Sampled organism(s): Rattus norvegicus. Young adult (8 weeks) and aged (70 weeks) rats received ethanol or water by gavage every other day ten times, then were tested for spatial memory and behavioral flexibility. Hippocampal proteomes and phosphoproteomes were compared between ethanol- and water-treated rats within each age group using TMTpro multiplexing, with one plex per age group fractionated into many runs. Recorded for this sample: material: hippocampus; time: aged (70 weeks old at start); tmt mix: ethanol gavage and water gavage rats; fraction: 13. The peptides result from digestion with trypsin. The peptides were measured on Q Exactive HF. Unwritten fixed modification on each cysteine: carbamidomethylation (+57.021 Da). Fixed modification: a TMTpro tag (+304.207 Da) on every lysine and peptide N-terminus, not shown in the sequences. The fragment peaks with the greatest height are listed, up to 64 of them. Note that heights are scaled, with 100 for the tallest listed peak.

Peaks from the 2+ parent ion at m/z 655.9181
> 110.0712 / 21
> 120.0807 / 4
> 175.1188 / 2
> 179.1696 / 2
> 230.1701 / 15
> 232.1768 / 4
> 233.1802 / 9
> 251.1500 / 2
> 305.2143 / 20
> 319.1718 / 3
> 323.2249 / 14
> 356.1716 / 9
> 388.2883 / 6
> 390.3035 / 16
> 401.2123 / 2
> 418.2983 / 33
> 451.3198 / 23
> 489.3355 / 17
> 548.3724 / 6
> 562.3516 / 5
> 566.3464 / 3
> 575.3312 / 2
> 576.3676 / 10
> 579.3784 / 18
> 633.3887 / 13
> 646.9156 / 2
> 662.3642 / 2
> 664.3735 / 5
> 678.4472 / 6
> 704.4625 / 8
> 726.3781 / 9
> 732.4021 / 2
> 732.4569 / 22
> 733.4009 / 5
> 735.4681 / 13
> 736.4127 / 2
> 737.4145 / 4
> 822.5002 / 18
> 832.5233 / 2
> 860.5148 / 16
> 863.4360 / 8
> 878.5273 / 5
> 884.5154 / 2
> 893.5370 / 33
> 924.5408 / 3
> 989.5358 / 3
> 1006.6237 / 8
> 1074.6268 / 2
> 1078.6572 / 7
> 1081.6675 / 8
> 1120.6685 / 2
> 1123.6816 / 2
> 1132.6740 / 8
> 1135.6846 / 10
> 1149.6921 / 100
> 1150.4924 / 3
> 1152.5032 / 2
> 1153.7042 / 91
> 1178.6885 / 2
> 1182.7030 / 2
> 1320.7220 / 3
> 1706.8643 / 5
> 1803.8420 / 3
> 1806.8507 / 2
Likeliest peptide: IASGVQK
ID confidence: very strong, 99%
Alternative assignments: none close
Modified residues: only the fixed ones; Calculated monoisotopic mass: 1309.8215 Da; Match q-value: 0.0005
Annotated peaks: 893.5370 y6 | 418.2983 b1 | 451.3198 y1 | 732.4569 b5 | 305.2143 whole tag | 822.5002 y5 | 579.3784 y2 | 489.3355 b2 | 390.3035 a1 | 860.5148 b6 | 735.4681 y4 | 633.3887 b4 | 576.3676 b3 | 704.4625 a5 | 548.3724 a3 | 678.4472 y3 | 562.3516 y2-NH3 | 646.9156 prec-H2O^2 | 832.5233 a6